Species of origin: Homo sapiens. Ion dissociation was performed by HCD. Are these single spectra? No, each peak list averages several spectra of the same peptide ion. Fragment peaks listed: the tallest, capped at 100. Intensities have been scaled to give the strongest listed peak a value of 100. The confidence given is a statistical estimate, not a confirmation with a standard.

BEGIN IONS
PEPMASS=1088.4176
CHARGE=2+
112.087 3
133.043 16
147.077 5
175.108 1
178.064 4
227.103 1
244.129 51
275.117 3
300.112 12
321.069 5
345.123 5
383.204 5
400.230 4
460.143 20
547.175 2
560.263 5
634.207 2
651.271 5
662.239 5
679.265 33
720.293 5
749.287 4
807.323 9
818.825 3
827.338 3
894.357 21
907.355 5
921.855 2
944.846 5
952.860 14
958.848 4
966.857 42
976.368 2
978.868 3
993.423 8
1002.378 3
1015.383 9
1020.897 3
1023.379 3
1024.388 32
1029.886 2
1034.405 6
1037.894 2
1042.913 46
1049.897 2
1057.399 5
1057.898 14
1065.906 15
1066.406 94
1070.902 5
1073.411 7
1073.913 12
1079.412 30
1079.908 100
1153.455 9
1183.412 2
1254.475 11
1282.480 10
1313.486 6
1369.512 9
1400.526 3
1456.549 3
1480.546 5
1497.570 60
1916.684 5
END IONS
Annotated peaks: y1 at 147.08, y2 at 244.13, y3 at 400.23, y4 at 560.26, y5 at 720.29, y6 at 807.32, y7 at 894.36, y8 at 993.42, y9 at 1153.46, y10 at 1313.49, y11 at 1400.53, y12 at 1497.57, y12 2+ at 749.29, y13 2+ at 827.34, y14 2+ at 907.36, y16 2+ at 1037.89, b5 at 679.27, b8 at 1023.38, b9 at 1183.41, b10 at 1282.48, b11 at 1369.51, b12 at 1456.55, b15 2+ at 966.86, b16 2+ at 1015.38, y2-NH3 at 227.10, y3-NH3 at 383.20, y12-NH3 at 1480.55, y13-NH3 2+ at 818.83, b3-H2O at 345.12, b5-NH3 at 662.24, a2 at 175.11, a5 at 651.27, a10 at 1254.48, p-H2O 2+ at 1079.41, p-NH3 2+ at 1079.91, internal C(cam)C(cam) at 321.07, imm R-NH3 at 112.09, imm C(cam) at 133.04
First choice: TTC(cam)C(cam)RPSC(cam)C(cam)VSSC(cam)C(cam)RPQ [99%]
PTMs: carbamidomethylation on C3, carbamidomethylation on C4, carbamidomethylation on C8, carbamidomethylation on C9, carbamidomethylation on C13 and carbamidomethylation on C14; Molecular formula: C79H134N30O30S6; Monoisotopic mass: 2174.8206 Da; Matched intensity: 61%; Backbone bonds with an ion: 15 of 16; Order taken from the database: T2-C3